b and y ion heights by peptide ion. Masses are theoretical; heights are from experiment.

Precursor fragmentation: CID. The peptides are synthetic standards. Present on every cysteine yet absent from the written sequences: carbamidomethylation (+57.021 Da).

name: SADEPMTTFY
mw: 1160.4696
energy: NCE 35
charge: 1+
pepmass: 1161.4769
mass;I;Annotation
329.150;0.9;y(2)
403.146;0.9;b(4)
430.197;0.2;y(3)
500.199;2.1;b(5)
531.245;3.2;y(4)
631.239;13.1;b(6)
662.285;0.3;y(5)
732.287;18.0;b(7)
759.338;90.4;y(6)
833.335;52.8;b(8)
888.381;7.8;y(7)
980.403;100.0;b(9)
1003.408;4.0;y(8)

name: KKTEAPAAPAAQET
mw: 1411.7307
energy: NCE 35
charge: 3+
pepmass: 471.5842
mass;I;Annotation
129.102;0.1;b(2)++
244.147;0.1;b(4)++
249.108;5.3;y(2)
257.197;0.4;b(2)
328.192;3.8;b(6)++
358.245;1.0;b(3)
363.711;13.0;b(7)++
377.167;1.7;y(3)
399.229;100.0;b(8)++
447.756;4.8;b(9)++
448.204;4.8;y(4)
483.274;7.7;b(10)++
487.287;0.5;b(4)
518.793;15.7;b(11)++
519.241;15.7;y(5)
558.325;5.5;b(5)
582.822;69.0;b(12)++
616.294;5.4;y(6)
642.825;1.5;y(13)++
647.344;99.6;b(13)++
655.377;0.5;b(6)
687.331;1.0;y(7)
726.414;3.3;b(7)
758.368;0.2;y(8)
797.452;19.9;b(8)
855.421;0.2;y(9)
1036.579;0.1;b(11)

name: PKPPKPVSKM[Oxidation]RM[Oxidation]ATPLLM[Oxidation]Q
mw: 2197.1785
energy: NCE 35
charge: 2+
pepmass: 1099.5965
mass;I;Annotation
323.208;2.6;b(3)
407.196;1.1;y(3)
420.261;0.1;b(4)
480.305;0.1;b(9)++
520.280;0.3;y(4)
548.355;2.0;b(5)
617.333;12.7;y(5)
620.298;0.1;y(10)++
645.408;0.2;b(6)
718.380;1.8;y(6)
744.477;1.1;b(7)
777.396;0.7;y(13)++
789.417;0.4;y(7)
791.434;0.5;b(14)++
825.922;2.5;y(14)++
831.509;1.0;b(8)
839.960;0.6;b(15)++
889.970;2.6;y(15)++
896.502;2.9;b(16)++
936.453;1.6;y(8)
938.496;2.3;y(16)++
953.044;9.9;b(17)++
959.604;2.0;b(9)
987.023;100.0;y(17)++
1026.562;32.6;b(18)++
1051.070;6.3;y(18)++
1092.554;0.1;y(9)
1106.639;0.2;b(10)
1239.589;2.1;y(10)
1262.740;1.7;b(11)
1367.684;0.4;y(11)
1409.776;0.5;b(12)
1454.716;2.2;y(12)
1480.813;2.0;b(13)
1553.785;0.1;y(13)
1581.860;4.6;b(14)
1650.838;6.0;y(14)
1678.913;0.1;b(15)
1778.932;0.4;y(15)
1791.997;0.3;b(16)
1875.985;1.8;y(16)
1905.081;0.4;b(17)
1973.038;0.4;y(17)

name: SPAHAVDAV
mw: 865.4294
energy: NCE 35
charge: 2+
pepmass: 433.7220
mass;I;Annotation
185.092;1.8;b(2)
189.123;13.8;y(2)
197.098;0.1;b(4)++
256.129;0.9;b(3)
282.150;0.4;b(6)++
304.150;13.1;y(3)
306.161;0.4;y(6)++
339.664;3.2;b(7)++
341.680;0.1;y(7)++
375.182;72.0;b(8)++
390.206;5.1;y(8)++
393.188;3.8;b(4)
403.219;1.9;y(4)
464.225;4.2;b(5)
474.256;1.4;y(5)
563.294;39.9;b(6)
611.315;1.0;y(6)
678.321;31.2;b(7)
682.352;3.4;y(7)
749.358;100.0;b(8)
779.405;0.3;y(8)

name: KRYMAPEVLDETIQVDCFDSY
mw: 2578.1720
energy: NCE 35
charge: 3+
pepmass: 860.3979
mass;I;Annotation
269.113;6.4;y(2)
285.203;0.8;b(2)
290.157;0.3;b(4)++
374.202;2.0;b(6)++
384.140;2.3;y(3)
438.723;8.3;b(7)++
448.267;1.1;b(3)
488.258;23.9;b(8)++
531.209;8.2;y(4)
544.800;26.6;b(9)++
579.307;9.5;b(4)
602.313;19.5;b(10)++
650.344;14.9;b(5)
666.834;16.3;b(11)++
691.239;10.5;y(5)
717.358;25.0;b(12)++
747.397;8.1;b(6)
773.900;90.1;b(13)++
806.266;19.1;y(6)
837.930;63.7;b(14)++
876.440;3.0;b(7)
887.464;100.0;b(15)++
905.335;14.2;y(7)
944.977;39.2;b(16)++
975.508;2.8;b(8)
1024.993;25.9;b(17)++
1033.393;30.0;y(8)
1088.592;2.2;b(9)
1098.527;44.1;b(18)++
1146.477;8.8;y(9)
1156.040;98.2;b(19)++
1199.556;87.4;b(20)++
1203.619;1.6;b(10)
1247.525;6.2;y(10)
1332.662;0.4;b(11)
1376.568;3.5;y(11)
1433.709;0.1;b(12)
1491.594;6.2;y(12)
1546.793;0.1;b(13)
1604.678;4.6;y(13)
1703.747;0.9;y(14)
1832.789;0.1;y(15)

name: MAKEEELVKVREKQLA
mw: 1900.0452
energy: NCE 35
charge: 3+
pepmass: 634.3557
mass;I;Annotation
203.085;2.5;b(2)
203.139;2.5;y(2)
230.150;0.2;y(4)++
230.615;0.2;b(4)++
295.136;0.4;b(5)++
331.180;4.8;b(3)
331.198;4.8;y(3)
416.199;2.9;b(7)++
422.256;2.8;y(7)++
459.293;4.4;y(4)
460.222;7.9;b(4)
465.734;0.8;b(8)++
486.303;7.2;y(8)++
529.781;3.1;b(9)++
535.838;8.2;y(9)++
579.315;3.8;b(10)++
588.335;3.9;y(5)
589.265;16.5;b(5)
592.380;17.4;y(10)++
656.901;9.5;y(11)++
657.366;7.6;b(11)++
718.308;5.4;b(6)
721.422;33.5;y(12)++
721.887;33.5;b(12)++
744.436;6.1;y(6)
785.935;100.0;b(13)++
785.944;100.0;y(13)++
831.392;6.6;b(7)
843.505;9.5;y(7)
849.964;69.4;b(14)++
849.991;69.4;y(14)++
885.510;43.8;y(15)++
906.506;2.9;b(15)++
930.460;4.6;b(8)
971.600;5.3;y(8)
1058.555;0.8;b(9)
1070.668;0.7;y(9)
1157.623;1.1;b(10)
1183.752;0.4;y(10)
1312.795;0.2;y(11)
1442.767;0.4;b(12)
1570.862;0.1;b(13)
1570.880;0.1;y(13)

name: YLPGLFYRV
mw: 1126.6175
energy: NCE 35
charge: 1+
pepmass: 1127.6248
mass;I;Annotation
374.207;0.9;b(3)
431.229;6.0;b(4)
437.251;3.7;y(3)
544.313;4.8;b(5)
584.319;3.9;y(4)
691.381;19.8;b(6)
697.403;4.7;y(5)
754.425;3.5;y(6)
851.477;64.1;y(7)
854.445;14.9;b(7)
964.561;10.2;y(8)
1010.546;100.0;b(8)

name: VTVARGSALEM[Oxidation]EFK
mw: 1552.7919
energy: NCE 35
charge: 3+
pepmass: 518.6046
mass;I;Annotation
147.113;0.1;y(1)
201.123;7.4;b(2)
212.116;0.1;y(3)++
264.169;0.1;b(5)++
292.679;0.3;b(6)++
294.181;1.7;y(2)
300.192;0.5;b(3)
336.195;0.6;b(7)++
350.155;0.6;y(5)++
371.229;0.8;b(4)
371.714;0.8;b(8)++
406.697;2.9;y(6)++
423.224;0.4;y(3)
428.256;2.4;b(9)++
442.215;0.7;y(7)++
485.731;1.3;y(8)++
492.777;1.7;b(10)++
514.242;0.1;y(9)++
527.330;0.2;b(5)
566.295;0.5;b(11)++
570.259;1.8;y(4)
584.352;1.1;b(6)
592.292;0.9;y(10)++
627.811;13.3;y(11)++
630.816;2.9;b(12)++
671.383;0.9;b(7)
677.345;100.0;y(12)++
699.302;5.1;y(5)
704.350;1.7;b(13)++
727.869;24.4;y(13)++
742.421;3.1;b(8)
812.386;1.8;y(6)
855.505;0.6;b(9)
883.423;0.5;y(7)
984.547;0.1;b(10)
1027.476;0.2;y(9)

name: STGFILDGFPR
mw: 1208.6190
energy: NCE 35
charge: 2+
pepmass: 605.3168
mass;I;Annotation
175.119;1.6;y(1)
189.087;3.7;b(2)
246.108;2.9;b(3)
272.172;35.0;y(2)
296.148;0.1;y(5)++
393.177;17.2;b(4)
409.232;1.6;y(7)++
419.240;13.1;y(3)
476.262;31.7;y(4)
482.766;2.0;y(8)++
506.261;36.1;b(5)
511.277;9.0;y(9)++
561.801;1.5;y(10)++
591.289;52.8;y(5)
619.345;9.1;b(6)
704.373;100.0;y(6)
734.372;16.4;b(7)
791.393;5.4;b(8)
817.457;55.5;y(7)
938.462;26.0;b(9)
964.525;5.8;y(8)
1021.547;24.5;y(9)
1035.515;1.6;b(10)

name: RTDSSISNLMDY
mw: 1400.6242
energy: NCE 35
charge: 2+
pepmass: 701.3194
mass;I;Annotation
258.156;1.1;b(2)
297.108;32.6;y(2)
373.183;2.0;b(3)
374.185;0.9;b(7)++
428.149;22.8;y(3)
431.207;3.0;b(8)++
460.215;4.3;b(4)
487.749;44.3;b(9)++
541.233;13.1;y(4)
547.247;9.8;b(5)
553.269;20.6;b(10)++
610.782;100.0;b(11)++
655.276;12.3;y(5)
660.331;56.0;b(6)
742.308;23.1;y(6)
747.363;16.3;b(7)
855.392;3.8;y(7)
861.406;26.4;b(8)
942.424;1.8;y(8)
974.490;58.3;b(9)
1029.456;0.9;y(9)
1105.531;60.2;b(10)
1144.483;0.5;y(10)
1220.558;13.5;b(11)

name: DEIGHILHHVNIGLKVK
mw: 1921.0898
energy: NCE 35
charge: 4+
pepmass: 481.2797
mass;I;Annotation
147.113;0.2;y(1)
163.125;0.1;y(4)+++
182.132;0.9;y(5)+++
245.077;15.2;b(2)
246.181;2.5;y(2)
257.841;0.3;y(7)+++
272.694;1.6;y(5)++
305.828;0.1;b(8)+++
329.237;0.9;y(6)++
333.166;0.6;b(6)++
336.550;6.7;y(9)+++
358.161;1.8;b(3)
374.276;1.1;y(3)
382.237;2.4;y(10)+++
386.258;0.6;y(7)++
389.708;1.1;b(7)++
415.182;1.4;b(4)
422.551;2.7;b(11)+++
435.792;3.3;y(8)++
457.626;1.8;y(12)+++
458.238;4.7;b(8)++
460.246;1.4;b(12)+++
487.360;1.5;y(4)
503.312;6.5;y(13)+++
504.322;5.0;y(9)++
516.948;6.5;b(14)+++
522.319;49.0;y(14)+++
526.767;2.2;b(9)++
544.382;5.5;y(5)
560.014;100.0;y(15)+++
572.851;4.4;y(10)++
576.301;1.5;b(10)++
592.669;3.0;b(16)+++
629.393;4.7;y(11)++
633.323;8.2;b(11)++
657.466;2.3;y(6)
665.325;1.8;b(6)
685.935;4.3;y(12)++
718.376;2.0;b(13)++
754.465;0.5;y(13)++
771.509;1.8;y(7)
778.409;0.4;b(7)
838.965;0.3;b(15)++
839.517;0.1;y(15)++
870.577;0.5;y(8)
888.499;0.1;b(16)++
915.468;1.2;b(8)
1007.636;0.1;y(9)
1144.695;0.1;y(10)

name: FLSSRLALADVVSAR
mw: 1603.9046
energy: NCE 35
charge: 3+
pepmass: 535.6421
mass;I;Annotation
167.098;0.1;y(3)++
175.119;1.6;y(1)
216.632;0.4;y(4)++
246.156;6.7;y(2)
261.160;12.6;b(2)
266.166;2.1;y(5)++
296.166;0.3;b(5)++
323.680;1.7;y(6)++
333.188;32.4;y(3)
348.192;1.6;b(3)
352.708;0.3;b(6)++
359.198;4.0;y(7)++
388.227;7.5;b(7)++
415.740;6.8;y(8)++
432.257;85.3;y(4)
444.769;19.1;b(8)++
451.259;0.9;y(9)++
480.287;27.2;b(9)++
507.801;2.4;y(10)++
531.325;9.7;y(5)
585.851;0.6;y(11)++
587.335;32.7;b(11)++
591.325;1.8;b(5)
629.367;3.3;y(12)++
636.869;20.9;b(12)++
646.352;35.7;y(6)
672.883;100.0;y(13)++
704.409;1.9;b(6)
715.904;1.7;b(14)++
717.389;17.4;y(7)
729.425;3.6;y(14)++
775.446;9.1;b(7)
830.473;6.1;y(8)
888.530;6.6;b(8)
901.510;0.4;y(9)
959.567;4.2;b(9)
1014.594;0.1;y(10)
1074.594;4.9;b(10)
1173.663;0.9;b(11)